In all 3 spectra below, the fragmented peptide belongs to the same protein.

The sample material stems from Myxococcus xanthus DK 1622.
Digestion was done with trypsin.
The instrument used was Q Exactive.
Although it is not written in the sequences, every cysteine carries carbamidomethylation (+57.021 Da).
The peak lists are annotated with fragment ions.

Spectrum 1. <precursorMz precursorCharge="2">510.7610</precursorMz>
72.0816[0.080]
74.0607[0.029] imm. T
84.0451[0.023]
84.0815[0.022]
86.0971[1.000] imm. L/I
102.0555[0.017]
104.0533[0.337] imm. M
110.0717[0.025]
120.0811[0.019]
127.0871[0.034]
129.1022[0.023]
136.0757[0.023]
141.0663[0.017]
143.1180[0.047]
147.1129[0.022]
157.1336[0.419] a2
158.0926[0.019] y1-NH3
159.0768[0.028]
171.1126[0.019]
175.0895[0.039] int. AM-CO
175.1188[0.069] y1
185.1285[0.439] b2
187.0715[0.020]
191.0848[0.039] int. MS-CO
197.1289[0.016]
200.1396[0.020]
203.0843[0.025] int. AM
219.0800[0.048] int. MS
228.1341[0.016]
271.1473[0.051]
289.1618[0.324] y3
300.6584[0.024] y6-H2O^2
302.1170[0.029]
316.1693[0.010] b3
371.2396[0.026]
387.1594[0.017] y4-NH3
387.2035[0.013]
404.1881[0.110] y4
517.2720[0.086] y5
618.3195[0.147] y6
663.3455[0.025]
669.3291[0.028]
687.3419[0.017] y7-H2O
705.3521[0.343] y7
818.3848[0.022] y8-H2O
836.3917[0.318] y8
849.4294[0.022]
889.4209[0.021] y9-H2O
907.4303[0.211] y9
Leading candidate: IAMSTLDGGR - 99%

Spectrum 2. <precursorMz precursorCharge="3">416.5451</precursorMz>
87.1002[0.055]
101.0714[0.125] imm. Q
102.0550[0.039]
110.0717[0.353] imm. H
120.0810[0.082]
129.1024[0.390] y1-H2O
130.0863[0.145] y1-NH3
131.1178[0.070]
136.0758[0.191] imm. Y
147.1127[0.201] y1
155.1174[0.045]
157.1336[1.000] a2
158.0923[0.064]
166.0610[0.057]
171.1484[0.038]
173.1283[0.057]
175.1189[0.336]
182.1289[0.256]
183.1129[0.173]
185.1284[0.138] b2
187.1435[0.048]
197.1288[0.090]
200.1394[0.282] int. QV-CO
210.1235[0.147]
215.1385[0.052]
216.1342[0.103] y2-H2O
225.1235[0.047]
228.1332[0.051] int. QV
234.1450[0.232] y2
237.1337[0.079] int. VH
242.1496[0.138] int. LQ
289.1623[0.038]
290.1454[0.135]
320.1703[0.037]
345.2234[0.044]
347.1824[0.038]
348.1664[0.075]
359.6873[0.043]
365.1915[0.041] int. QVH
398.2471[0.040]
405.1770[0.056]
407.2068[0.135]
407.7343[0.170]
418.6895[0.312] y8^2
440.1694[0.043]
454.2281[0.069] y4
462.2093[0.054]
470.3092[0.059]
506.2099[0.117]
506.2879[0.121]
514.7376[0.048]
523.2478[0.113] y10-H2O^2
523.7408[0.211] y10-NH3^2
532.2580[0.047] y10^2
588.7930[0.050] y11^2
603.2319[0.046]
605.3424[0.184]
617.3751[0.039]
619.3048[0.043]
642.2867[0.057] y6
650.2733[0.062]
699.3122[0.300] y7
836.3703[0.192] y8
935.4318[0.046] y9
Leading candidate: ALQVHGGMGYSK - 99%

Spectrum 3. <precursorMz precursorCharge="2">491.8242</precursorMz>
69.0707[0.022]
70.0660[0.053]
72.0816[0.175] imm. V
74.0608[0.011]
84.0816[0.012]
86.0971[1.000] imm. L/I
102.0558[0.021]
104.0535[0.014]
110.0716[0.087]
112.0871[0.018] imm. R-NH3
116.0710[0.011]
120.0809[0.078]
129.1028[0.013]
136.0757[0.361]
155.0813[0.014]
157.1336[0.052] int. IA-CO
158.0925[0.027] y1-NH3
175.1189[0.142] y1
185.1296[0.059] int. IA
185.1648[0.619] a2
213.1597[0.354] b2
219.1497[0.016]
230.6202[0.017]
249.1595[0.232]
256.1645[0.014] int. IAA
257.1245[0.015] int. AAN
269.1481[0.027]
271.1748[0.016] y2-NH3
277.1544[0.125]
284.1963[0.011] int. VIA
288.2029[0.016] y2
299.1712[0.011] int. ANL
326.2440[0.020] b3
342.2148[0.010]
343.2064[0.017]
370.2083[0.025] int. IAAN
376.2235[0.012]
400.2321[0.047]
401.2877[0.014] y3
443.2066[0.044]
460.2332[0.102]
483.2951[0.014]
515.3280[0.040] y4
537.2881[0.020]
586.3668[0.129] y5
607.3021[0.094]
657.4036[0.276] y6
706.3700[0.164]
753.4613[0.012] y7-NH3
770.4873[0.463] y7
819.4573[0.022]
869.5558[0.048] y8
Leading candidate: IVIAANLLR - 99%
Another precursor seems to contribute: YLVFPGMR/2 at m/z 491.76, with b2 277.1544, b3 376.2235, y4 460.2332, y5 607.3021, y6 706.3700, y7 819.4573

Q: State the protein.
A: Cyclohexane-1-carbonyl-CoA dehydrogenase (MXAN_3797, Q1D5U4).

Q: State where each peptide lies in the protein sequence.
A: IAMSTLDGGR (234-243), ALQVHGGMGYSK (334-345), IVIAANLLR (371-379).

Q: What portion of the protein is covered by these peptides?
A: The sequence coverage is 31 of 380 residues, equal to 8%.